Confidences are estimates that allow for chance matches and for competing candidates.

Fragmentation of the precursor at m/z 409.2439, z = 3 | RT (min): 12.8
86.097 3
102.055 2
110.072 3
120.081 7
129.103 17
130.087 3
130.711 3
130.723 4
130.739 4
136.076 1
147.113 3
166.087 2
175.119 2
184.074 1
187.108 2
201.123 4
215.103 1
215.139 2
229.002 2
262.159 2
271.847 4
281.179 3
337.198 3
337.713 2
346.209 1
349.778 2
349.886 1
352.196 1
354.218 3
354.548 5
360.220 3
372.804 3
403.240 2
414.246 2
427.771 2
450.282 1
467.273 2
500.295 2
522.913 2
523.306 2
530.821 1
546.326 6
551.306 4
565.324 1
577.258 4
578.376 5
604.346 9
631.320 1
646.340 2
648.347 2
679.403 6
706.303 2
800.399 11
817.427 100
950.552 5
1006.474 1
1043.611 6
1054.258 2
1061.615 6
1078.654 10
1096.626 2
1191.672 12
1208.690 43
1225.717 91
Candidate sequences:
* KRYAEKRKF [90%]
Precursor error: +0.6 ppm
Matched intensity: 29%
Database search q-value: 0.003
Species: Homo sapiens
Fragment matches: {"166.087": "y1 +F", "450.282": "y3 +RK", "578.376": "y4 +K", "354.218": "y5++ +E", "648.347": "b5", "530.821": "b8++ +KRK", "281.179": "y4-NH3++", "631.320": "b5-NH3", "1043.611": "b8-NH3", "403.240": "p-H2O+++", "1225.717": "p", "102.055": "E immonium", "120.081": "F immonium", "136.076": "Y immonium"}

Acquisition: The origin of the sample is Homo sapiens. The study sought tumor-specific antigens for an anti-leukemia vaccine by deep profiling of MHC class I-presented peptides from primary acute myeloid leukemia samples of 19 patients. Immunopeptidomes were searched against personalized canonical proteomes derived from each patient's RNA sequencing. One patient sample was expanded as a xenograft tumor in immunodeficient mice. Experimental condition: material: xenograft tumor from NSG mouse; clinical group: acute myeloid leukemia; extract: MHC class I peptides. The peptides went into the measurement without being digested by a protease. Instrument: Q Exactive HF.